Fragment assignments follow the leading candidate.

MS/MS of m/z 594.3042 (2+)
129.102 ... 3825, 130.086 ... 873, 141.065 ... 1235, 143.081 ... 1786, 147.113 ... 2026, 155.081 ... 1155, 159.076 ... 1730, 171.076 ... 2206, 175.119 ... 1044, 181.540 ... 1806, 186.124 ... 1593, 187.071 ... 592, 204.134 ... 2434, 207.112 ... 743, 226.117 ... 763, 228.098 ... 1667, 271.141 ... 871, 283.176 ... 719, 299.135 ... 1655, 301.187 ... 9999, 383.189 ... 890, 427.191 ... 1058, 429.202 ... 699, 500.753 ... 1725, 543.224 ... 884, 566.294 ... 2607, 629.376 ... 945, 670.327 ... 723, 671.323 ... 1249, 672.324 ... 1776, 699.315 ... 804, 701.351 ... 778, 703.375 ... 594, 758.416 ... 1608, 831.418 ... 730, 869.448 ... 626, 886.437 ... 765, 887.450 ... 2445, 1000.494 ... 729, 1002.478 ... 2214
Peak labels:
mz,ion
175.119,y1 +R
629.376,y5
758.416,y6 +E
887.450,y7 +E
1002.478,y8 +D
186.124,b2 +GK
672.324,b6
869.448,y7-H2O
Top candidate: GKDEELQNVR
Certainty: 99%
PTMs: none; Formula: C48H82N16O19; Theoretical neutral mass: 1186.5942 Da; Precursor mass error: -0.3 ppm; Bonds covered: 6 of 9; Protein: GRIP1-associated protein 1 (Gripap1, Q8VD04); Location: 525-534; Protein's organism: Mus musculus

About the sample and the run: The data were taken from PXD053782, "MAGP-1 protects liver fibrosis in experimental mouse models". The biological material was derived from Mus musculus. The sample: material: liver extracellular matrix scaffold; genotype: wild type (Mfap2+/+ littermate); treatment: carbon tetrachloride (CCl4) injection; time: 8 weeks of CCl4; extract: decellularized insoluble matrix, in-solution digest. Cleavage enzyme: trypsin. The measurements used LTQ Orbitrap Elite as the mass spectrometer and HCD for fragmentation.